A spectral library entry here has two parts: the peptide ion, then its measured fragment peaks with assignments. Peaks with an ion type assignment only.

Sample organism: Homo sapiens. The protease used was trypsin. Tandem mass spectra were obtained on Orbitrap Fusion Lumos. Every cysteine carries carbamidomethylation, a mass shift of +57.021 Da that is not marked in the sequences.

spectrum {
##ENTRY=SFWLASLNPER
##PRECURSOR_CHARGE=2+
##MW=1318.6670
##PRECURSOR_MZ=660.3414
m/z,Relative,annotation
786.411,100,y7
159.092,68,imm(W)
715.373,54,y6
899.494,53,y8
421.187,30,b3
207.113,22,a2
1085.573,22,y9
272.175,17,WL-CO internal
515.257,16,y4
401.214,15,y3
628.341,14,y5
235.108,11,b2
300.170,10,WL internal
175.119,7,y1
534.270,7,b4
120.081,5,imm(F)
384.188,5,y3-NH3
334.155,3,FW internal
605.308,3,b5
498.230,3,y4-NH3
768.404,3,y7-H2O
371.207,3,WLA internal
577.314,2,a5
}
Conf.: 99%